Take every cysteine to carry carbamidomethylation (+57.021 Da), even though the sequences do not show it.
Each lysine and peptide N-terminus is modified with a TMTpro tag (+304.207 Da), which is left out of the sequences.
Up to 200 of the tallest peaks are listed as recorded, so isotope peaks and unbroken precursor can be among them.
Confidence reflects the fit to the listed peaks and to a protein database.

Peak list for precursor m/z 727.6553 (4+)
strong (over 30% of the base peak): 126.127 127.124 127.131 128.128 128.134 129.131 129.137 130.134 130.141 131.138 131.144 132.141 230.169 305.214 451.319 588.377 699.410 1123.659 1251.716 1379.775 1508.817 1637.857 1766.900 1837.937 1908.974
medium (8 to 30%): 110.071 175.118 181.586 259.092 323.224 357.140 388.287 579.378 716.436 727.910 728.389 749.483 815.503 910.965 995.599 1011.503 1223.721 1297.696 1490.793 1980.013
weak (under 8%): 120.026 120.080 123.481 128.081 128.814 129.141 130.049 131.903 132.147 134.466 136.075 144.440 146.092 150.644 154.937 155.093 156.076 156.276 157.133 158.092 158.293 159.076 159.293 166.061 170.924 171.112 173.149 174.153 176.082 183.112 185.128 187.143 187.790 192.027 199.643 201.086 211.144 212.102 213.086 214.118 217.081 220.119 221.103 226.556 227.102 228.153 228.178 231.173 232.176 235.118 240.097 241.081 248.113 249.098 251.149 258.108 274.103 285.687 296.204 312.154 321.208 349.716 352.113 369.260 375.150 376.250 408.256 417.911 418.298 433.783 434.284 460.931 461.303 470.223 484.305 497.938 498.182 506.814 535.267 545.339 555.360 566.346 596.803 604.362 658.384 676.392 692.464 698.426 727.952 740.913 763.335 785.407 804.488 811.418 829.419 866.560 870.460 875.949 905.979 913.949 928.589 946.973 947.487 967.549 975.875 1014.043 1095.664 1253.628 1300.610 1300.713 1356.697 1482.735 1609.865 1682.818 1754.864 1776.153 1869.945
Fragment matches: y1 at 451.32 | y2 at 588.38 | y3 at 716.44 | y4 at 815.50 | y4^2+ at 408.26 | y5 at 928.59 | b1^2+ at 369.26 | b2 at 866.56 | b2^2+ at 433.78 | b3 at 995.60 | b4 at 1123.66 | b5 at 1251.72 | b6 at 1379.78 | b7 at 1508.82 | b8 at 1637.86 | b9 at 1766.90 | b10 at 1837.94 | b11 at 1908.97 | b12 at 1980.01 | y3-H2O at 698.43 | y3-NH3 at 699.41 | b7-H2O at 1490.79 | b10-NH3^2+ at 910.97 | a4 at 1095.66 | a5 at 1223.72 | a8 at 1609.87 | internal AL-CO at 157.13 | internal AL at 185.13 | internal EA at 201.09 | internal AAA at 214.12 | internal EQ-H2O at 240.10 | internal EE-H2O at 241.08 | internal EQ at 258.11 | internal EE at 259.09 | immonium H at 110.07 | intact tag at 305.21 | reporter ion at 126.13 | reporter ion at 127.12 | reporter ion at 127.13 | reporter ion at 128.13 | reporter ion at 128.13 | reporter ion at 129.13 | reporter ion at 129.14 | reporter ion at 129.14 | reporter ion at 130.13 | reporter ion at 130.14 | reporter ion at 131.14 | reporter ion at 131.14 | reporter ion at 132.14 | reporter ion at 132.15
What it could be: {"KEEQQQEEEAAALVQHK": 0.99}
Modified residues: only the fixed ones | Elemental formula: C107[13C]21H210N28[15N]6O41 | Calculated monoisotopic mass: 2906.5919 Da | Explained intensity: 80% | Bond coverage: 16 of 16 | Protein match: WD repeat-containing protein 91 (Wdr91, Q7TMQ7) | Taxon: Mus musculus | Measured neutral mass: 2906.592 Da

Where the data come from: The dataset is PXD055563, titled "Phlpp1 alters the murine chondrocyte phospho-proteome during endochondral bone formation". Species: Mus musculus. Recorded for this sample: material: chondrocytes; extract: total protein (unenriched); fraction: 09. Proteins were digested with trypsin. Source instrument: Orbitrap Fusion Lumos.